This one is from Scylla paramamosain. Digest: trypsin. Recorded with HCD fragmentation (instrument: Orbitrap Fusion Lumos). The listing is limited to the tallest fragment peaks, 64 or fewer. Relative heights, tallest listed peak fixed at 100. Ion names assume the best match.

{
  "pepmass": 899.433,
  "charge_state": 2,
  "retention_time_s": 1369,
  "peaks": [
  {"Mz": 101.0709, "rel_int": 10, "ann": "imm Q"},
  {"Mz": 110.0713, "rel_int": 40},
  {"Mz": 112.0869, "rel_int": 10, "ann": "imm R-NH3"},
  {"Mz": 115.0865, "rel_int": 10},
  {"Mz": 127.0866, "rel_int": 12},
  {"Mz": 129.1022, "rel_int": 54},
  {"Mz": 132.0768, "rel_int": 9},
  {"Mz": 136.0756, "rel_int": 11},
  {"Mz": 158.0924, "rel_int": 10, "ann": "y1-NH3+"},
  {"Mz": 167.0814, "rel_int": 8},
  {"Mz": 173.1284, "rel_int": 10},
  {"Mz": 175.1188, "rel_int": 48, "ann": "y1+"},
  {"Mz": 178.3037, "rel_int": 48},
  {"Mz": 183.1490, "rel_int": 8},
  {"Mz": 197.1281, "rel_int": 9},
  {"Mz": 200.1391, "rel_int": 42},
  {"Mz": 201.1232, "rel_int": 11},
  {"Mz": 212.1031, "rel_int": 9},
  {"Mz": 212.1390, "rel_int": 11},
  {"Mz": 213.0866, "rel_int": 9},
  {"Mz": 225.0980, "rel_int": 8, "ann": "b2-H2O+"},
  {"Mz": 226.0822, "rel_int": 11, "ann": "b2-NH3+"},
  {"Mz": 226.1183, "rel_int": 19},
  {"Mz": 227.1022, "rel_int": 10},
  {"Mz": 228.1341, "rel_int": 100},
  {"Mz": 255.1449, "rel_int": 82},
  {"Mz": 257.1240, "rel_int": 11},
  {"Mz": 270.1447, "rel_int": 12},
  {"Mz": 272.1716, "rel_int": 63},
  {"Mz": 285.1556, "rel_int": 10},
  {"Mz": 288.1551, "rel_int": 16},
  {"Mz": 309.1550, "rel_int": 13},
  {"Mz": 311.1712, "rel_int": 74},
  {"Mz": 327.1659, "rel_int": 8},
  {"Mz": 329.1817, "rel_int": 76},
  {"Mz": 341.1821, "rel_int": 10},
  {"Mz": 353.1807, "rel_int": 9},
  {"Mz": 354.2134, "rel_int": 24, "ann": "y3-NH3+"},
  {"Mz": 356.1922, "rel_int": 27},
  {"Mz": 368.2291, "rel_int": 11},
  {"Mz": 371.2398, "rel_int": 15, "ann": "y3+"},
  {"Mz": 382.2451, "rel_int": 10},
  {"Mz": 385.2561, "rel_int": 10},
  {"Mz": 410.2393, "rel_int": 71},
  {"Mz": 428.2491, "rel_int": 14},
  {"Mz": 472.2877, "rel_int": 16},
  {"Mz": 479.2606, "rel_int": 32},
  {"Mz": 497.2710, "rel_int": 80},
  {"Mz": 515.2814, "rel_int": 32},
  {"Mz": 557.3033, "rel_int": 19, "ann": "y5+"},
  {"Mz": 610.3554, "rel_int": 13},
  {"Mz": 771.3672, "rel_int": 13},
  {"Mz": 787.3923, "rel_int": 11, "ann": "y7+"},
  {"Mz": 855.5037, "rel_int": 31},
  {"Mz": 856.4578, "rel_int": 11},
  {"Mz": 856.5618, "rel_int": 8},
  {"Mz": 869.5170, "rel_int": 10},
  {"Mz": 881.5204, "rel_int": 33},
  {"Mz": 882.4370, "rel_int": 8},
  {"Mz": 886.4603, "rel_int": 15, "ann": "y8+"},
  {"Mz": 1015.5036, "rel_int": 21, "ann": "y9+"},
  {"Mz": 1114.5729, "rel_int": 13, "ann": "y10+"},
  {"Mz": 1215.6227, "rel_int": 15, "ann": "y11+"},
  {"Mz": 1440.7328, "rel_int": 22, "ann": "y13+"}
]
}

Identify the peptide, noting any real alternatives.
NQDPQTVEVTEGEPVR
Assignment confidence: very high, 98%

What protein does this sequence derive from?
Neuroglian (O3P69_003698, A0AAW0UF96), residues 158 to 173.

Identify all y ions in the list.
y1, y3, y5, y7, y8, y9, y10, y11 and y13.

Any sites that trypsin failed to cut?
No site was missed.